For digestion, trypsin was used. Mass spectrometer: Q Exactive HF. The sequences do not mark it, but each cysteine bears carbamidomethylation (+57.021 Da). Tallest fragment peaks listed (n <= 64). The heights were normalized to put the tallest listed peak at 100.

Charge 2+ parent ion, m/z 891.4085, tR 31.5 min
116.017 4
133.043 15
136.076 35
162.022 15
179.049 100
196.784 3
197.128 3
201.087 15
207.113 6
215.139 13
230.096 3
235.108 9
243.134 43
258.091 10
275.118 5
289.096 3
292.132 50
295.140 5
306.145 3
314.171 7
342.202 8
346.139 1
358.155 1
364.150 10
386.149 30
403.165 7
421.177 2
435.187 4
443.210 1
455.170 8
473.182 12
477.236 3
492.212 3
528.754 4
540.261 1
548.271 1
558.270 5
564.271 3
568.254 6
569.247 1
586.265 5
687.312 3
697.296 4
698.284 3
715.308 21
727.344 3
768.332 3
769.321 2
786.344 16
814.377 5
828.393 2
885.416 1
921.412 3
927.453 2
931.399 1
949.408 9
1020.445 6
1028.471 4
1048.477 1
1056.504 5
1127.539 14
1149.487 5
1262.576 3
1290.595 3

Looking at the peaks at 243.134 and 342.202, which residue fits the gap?
The gap equals 99.068 and corresponds to valine (V), which has a residue mass of 99.068.

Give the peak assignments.
133.043 is imm C(cam), 136.076 is imm Y, 179.049 is y1, 197.128 is int. VP, 201.087 is int. EA, 207.113 is int. AY-CO, 215.139 is a2, 230.096 is int. PC-CO, 235.108 is int. AY, 243.134 is b2, 258.091 is int. PC, 289.096 is int. CQ, 292.132 is y2, 306.145 is int. AYA, 314.171 is int. LEA, 342.202 is b3, 346.139 is int. EAY-H2O, 364.150 is int. EAY, 386.149 is int. PCQ, 403.165 is y3-H2O, 421.177 is y3, 435.187 is int. EAYA, 473.182 is int. PCQS, 477.236 is int. LEAY, 492.212 is y4, 586.265 is int. PCQSL, 715.308 is int. PCQSLE, 727.344 is b6, 814.377 is b7, 927.453 is b8, 1056.504 is b9, 1127.539 is b10, 1290.595 is b11

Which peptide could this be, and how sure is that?
LEVPCQSLEAYAELC [99%]

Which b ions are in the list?
b2, b3, b6, b7, b8, b9, b10 and b11.

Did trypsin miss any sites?
None present.

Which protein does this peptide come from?
Mucin-5B (MUC5B, Q9HC84), residues 5324 to 5338.

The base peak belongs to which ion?
What appears at m/z 179.049 is y1, namely the last residue (C), charge 1+.